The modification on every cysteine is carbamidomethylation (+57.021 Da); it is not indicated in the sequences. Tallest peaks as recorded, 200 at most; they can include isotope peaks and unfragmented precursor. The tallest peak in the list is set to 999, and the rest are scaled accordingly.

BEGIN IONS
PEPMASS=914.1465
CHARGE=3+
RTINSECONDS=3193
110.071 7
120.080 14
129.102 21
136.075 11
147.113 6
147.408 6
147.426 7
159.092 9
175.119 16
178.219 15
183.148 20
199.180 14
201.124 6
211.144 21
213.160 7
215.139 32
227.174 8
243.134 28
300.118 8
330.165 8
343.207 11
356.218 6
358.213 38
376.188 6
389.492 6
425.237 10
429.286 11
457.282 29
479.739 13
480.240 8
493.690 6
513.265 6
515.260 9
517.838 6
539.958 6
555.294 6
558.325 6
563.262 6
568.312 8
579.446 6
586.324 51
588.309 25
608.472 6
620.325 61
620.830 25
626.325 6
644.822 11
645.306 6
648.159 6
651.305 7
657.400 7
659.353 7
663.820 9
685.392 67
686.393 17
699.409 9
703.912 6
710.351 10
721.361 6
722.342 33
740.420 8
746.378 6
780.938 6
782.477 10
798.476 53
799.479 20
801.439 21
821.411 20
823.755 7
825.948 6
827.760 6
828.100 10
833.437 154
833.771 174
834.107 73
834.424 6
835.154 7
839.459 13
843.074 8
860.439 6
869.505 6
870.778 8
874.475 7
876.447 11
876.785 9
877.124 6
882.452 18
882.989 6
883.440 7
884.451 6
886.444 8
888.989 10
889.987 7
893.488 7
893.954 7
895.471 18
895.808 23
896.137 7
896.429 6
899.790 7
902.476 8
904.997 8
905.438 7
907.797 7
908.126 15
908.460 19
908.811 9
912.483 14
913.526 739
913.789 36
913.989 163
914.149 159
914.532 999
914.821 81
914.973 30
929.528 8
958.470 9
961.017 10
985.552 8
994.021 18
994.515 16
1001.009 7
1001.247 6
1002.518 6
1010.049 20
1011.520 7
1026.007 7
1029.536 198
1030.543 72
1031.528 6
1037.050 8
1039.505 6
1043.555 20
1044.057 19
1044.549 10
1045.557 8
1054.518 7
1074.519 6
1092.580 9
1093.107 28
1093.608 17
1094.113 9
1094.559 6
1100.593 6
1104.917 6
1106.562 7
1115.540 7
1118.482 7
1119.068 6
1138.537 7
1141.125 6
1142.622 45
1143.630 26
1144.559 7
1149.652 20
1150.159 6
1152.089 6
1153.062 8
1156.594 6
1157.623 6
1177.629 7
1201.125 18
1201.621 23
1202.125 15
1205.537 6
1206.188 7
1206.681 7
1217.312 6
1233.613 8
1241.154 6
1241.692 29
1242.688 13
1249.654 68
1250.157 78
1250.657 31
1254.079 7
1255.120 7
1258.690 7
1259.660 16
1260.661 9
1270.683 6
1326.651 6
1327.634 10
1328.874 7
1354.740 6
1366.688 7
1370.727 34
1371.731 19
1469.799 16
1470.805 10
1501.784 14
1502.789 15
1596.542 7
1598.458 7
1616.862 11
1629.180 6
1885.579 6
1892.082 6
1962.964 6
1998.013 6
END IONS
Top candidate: LEPSDIVYLIRSDPLAHVASSSQSR - fairly confident, 90%
PTMs: none; Molecular formula: C119H194N34O40; Share of listed intensity explained: 24%; Precursor neutral mass: 2739.418 Da
Peak assignments: y1 (175.12); y6 (651.31); y7 (722.34); y8 (821.41); y9 (958.47); y9++ (479.74); y10++ (515.26); y12++ (620.33); y14++ (721.36); y17++ (912.48); y18++ (994.02); y19++ (1043.56); y22++ (1201.13); y23++ (1249.65); y23+++ (833.44); y24+++ (876.45); b2 (243.13); b13 (1501.78); b18++ (1010.05); b19-NH3++ (1037.05); a2 (215.14); parent+++ (914.15); internal PSD (300.12); imm. H (110.07); imm. Y (136.08); y9++ iso1 (480.24); y12++ iso1 (620.83); y23+++ iso1 (833.77); y23+++ iso2 (834.11); y24+++ iso1 (876.79); y24+++ iso2 (877.12); y18++ iso1 (994.52); y19++ iso1 (1044.06); y22++ iso1 (1201.62); y22++ iso2 (1202.13); y23++ iso1 (1250.16); y23++ iso2 (1250.66); b13 iso1 (1502.79)

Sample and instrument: Conditions of this sample: run type: standard. Fragmentation used: HCD. Sample: chemically synthesised peptides.